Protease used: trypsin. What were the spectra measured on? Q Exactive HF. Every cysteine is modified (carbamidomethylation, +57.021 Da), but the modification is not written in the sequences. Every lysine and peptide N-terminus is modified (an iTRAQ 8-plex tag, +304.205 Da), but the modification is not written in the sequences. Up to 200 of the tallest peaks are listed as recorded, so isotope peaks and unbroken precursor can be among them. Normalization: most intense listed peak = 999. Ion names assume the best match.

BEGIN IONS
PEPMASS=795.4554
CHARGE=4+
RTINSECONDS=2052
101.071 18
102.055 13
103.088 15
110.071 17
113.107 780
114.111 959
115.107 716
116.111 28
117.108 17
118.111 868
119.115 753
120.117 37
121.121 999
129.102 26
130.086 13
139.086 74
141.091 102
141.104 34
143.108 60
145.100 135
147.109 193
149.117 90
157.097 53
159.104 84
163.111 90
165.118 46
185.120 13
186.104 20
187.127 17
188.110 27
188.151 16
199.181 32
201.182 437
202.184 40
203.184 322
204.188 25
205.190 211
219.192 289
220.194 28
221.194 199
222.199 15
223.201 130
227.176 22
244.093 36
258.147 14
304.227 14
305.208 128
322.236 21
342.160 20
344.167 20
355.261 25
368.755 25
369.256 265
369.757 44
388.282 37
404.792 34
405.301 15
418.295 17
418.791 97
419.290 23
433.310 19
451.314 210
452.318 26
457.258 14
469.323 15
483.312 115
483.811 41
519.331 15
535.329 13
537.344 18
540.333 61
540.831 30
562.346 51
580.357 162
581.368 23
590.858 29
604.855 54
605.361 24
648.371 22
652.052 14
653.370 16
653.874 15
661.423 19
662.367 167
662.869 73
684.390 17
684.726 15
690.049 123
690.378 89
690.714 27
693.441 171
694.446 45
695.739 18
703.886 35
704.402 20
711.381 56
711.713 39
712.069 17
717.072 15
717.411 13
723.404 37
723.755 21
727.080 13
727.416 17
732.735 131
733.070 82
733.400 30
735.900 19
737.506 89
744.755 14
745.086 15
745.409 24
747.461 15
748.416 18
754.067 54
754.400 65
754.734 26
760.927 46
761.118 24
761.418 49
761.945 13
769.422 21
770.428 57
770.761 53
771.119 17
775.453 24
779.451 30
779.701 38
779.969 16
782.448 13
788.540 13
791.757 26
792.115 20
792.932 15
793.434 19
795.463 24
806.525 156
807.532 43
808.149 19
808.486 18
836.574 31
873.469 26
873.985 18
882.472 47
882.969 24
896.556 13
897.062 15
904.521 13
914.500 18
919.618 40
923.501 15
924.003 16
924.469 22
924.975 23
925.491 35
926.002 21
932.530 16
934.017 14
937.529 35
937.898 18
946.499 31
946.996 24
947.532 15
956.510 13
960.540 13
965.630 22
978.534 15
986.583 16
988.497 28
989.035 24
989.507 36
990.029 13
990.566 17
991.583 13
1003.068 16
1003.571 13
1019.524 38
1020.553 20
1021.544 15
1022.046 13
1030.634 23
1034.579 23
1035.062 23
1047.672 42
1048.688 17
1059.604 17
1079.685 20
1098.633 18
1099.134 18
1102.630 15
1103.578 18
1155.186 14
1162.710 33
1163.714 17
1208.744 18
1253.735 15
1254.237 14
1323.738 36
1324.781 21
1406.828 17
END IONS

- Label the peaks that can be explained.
  451.314 y1, 580.357 y2, 693.441 y3, 806.525 y4, 919.618 y5, 1047.672 y6, 1162.710 y7, 737.506 b1, 369.256 b1(2+), 836.574 b2, 418.791 b2(2+), 965.630 b3, 483.312 b3(2+), 540.333 b4(2+), 604.855 b5(2+), 1323.738 b6, 662.367 b6(2+), 735.900 b7(2+), 711.381 b10(3+), 754.067 b11(3+), 791.757 b12(3+), 562.346 y2-H2O, 1030.634 y6-NH3, 653.370 b6-H2O(2+), 779.451 p-CH4SO(4+), 101.071 imm. Q, 102.055 imm. E, 305.208 tag ion, 113.107 reporter ion, 114.111 reporter ion, 115.107 reporter ion, 116.111 reporter ion, 117.108 reporter ion, 118.111 reporter ion, 119.115 reporter ion, 120.117 reporter ion, 121.121 reporter ion, 369.757 b1(2+)+i, 419.290 b2(2+)+i, 452.318 y1+i, 483.811 b3(2+)+i, 540.831 b4(2+)+i, 605.361 b5(2+)+i, 653.874 b6-H2O(2+)+i, 662.869 b6(2+)+i, 694.446 y3+i, 711.713 b10(3+)+i, 754.400 b11(3+)+i, 754.734 b11(3+)+2i, 779.701 p-CH4SO(4+)+i, 807.532 y4+i, 1163.714 y7+i

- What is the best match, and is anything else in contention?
  - KVENEDM[Oxidation]NKDQILLEK - almost certain, 99%